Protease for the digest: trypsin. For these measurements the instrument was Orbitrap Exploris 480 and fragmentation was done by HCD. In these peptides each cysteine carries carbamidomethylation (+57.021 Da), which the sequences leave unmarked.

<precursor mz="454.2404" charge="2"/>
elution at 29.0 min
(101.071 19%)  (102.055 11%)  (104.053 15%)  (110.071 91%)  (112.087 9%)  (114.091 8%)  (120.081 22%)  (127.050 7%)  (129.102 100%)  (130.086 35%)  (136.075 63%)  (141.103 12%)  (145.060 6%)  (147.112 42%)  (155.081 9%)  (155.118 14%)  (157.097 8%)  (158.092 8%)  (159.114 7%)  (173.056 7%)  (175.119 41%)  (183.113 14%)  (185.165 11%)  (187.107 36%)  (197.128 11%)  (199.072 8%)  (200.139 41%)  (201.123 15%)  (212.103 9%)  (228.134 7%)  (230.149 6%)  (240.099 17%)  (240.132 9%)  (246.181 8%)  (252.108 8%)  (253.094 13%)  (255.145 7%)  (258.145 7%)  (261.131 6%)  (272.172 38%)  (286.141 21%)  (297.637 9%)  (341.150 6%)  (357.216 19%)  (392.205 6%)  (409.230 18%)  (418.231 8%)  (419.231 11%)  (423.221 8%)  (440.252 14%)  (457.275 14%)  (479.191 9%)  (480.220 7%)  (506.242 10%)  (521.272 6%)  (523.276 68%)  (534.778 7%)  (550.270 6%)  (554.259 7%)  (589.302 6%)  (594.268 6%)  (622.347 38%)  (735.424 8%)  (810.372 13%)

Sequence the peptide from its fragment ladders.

Precursor m/z = 454.2404, charge = 2+, neutral mass = 906.466 Da.

y ions in order from the C-terminus, measured from water plus a proton (19.018):
y1 175.119: +156.101 = R
y2 272.172: +97.053 = P
y3 409.230: +137.058 = H
y4 523.276: +114.046 = N
y5 622.347: +99.071 = V
y6 735.424: +113.077 = L/I
Mass difference, last y ion to MH+: 172.05 = possibly D + G (order not shown)

b series, read from the N-terminus, beginning at a proton (1.007):
b2 173.056: +172.049 = possibly D + G (order not shown)
b3 286.141: +113.085 = L/I

Sequence with mass gaps: [172.049 Da]LVNHPR. L is written for L/I.

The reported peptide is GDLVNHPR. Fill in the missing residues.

172.049: GD, 172.048 by calculation
Whole peptide: calculated 906.467 Da, measured 906.466.

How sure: 0.99
Annotated peaks:
y1	175.12
y2	272.17
y3	409.23
y4	523.28
y5	622.35
y6	735.42
b2	173.06
b3	286.14
y1-NH3	158.09
y2-NH3	255.15
y3-NH3	392.21
y4-NH3	506.24
a2	145.06
a3	258.15
H immonium	110.07
R-NH3 immonium	112.09